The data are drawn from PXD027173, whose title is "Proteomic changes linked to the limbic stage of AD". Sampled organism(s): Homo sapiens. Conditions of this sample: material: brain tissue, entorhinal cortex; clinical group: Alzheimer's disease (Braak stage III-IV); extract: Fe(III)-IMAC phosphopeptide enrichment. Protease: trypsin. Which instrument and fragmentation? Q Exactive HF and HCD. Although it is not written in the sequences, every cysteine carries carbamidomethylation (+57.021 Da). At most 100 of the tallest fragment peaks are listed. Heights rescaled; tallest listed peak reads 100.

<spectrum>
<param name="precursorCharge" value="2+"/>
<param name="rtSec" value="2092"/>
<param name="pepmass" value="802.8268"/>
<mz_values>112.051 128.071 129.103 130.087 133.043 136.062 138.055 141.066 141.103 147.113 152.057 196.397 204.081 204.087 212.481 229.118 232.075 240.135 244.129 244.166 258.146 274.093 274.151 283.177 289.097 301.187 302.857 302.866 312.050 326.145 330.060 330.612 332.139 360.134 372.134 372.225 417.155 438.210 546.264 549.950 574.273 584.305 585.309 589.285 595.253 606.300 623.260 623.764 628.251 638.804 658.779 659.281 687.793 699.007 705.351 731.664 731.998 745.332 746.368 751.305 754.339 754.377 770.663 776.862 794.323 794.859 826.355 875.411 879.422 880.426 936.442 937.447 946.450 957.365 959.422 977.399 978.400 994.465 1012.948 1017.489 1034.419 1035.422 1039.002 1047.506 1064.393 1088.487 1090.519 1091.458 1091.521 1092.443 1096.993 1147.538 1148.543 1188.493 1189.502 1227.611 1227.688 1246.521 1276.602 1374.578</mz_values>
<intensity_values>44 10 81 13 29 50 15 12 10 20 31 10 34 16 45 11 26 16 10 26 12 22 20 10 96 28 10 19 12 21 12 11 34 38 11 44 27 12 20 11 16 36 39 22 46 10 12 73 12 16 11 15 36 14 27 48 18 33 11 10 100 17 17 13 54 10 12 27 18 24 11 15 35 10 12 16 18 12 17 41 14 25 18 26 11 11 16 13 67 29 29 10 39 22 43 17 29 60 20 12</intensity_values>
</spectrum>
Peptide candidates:
  CAGAGPGGPES[Phospho]PDAGPK (0.99)
Modified residues: phosphorylation on S11; Intensity explained: 30%; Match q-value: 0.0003; Protein's organism: Homo sapiens; Precursor neutral mass: 1603.639 Da; Specificity: one end was not made by the enzyme; Residues whose order the peaks leave open: C1-A2, P6-G7, P9-E10, P12-D13
Interpreted peaks: y1-H2O (129.103), y1-NH3 (130.087), a1 (133.043), y1 (147.113), a2 (204.081), b2 (232.075), y2 (244.166), y3-H2O (283.177), b3 (289.097), y3 (301.187), a4 (332.139), b4 (360.134), y4 (372.225), b5 (417.155), y13-H3PO4 2+ (574.273), y6 (584.305), y13 2+ (623.260), b8 (628.251), y14 2+ (658.779), y14 2+ 13C (659.281), y7 (751.305), y9-H3PO4 (879.422), y10-H3PO4 (936.442), y9 (977.399), y9 13C (978.400), y10 (1034.419), y12-H3PO4 (1090.519), y13-H3PO4 (1147.538), y12 (1188.493)